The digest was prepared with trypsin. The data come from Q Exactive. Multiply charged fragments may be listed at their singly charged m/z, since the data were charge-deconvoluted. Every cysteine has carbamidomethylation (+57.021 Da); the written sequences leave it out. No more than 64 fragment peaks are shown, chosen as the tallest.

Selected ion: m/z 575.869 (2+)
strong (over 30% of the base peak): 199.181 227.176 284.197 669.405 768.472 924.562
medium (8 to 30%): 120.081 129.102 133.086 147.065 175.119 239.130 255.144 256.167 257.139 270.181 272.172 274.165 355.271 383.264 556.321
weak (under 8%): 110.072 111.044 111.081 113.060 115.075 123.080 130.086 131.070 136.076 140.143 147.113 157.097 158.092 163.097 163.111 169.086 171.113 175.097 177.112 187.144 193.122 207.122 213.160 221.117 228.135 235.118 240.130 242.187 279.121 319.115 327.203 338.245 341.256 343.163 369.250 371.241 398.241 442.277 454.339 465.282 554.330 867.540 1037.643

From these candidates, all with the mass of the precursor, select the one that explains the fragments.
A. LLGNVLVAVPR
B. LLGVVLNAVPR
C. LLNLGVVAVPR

Answer B: LLGVVLNAVPR. Matching b and y ions: 10 for A, 13 for B and 7 for C.

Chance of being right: 0.99
Labelled peaks:
| m/z | ion |
|---|---|
| 129.102 | internal GV-28 |
| 157.097 | internal GV |
| 158.092 | y1-17 |
| 171.113 | internal LG |
| 175.119 | y1 |
| 199.181 | a2 |
| 213.160 | internal VL |
| 227.176 | b2 |
| 228.135 | internal LN |
| 255.144 | y2-17 |
| 256.167 | internal GVV |
| 270.181 | internal LGV |
| 272.172 | y2 |
| 284.197 | b3 |
| 327.203 | internal VLN |
| 355.271 | a4 |
| 369.250 | internal LGVV |
| 371.241 | y3 |
| 383.264 | b4 |
| 398.241 | internal VLNA |
| 442.277 | y4 |
| 556.321 | y5 |
| 669.405 | y6 |
| 768.472 | y7 |
| 867.540 | y8 |
| 924.562 | y9 |
| 1037.643 | y10 |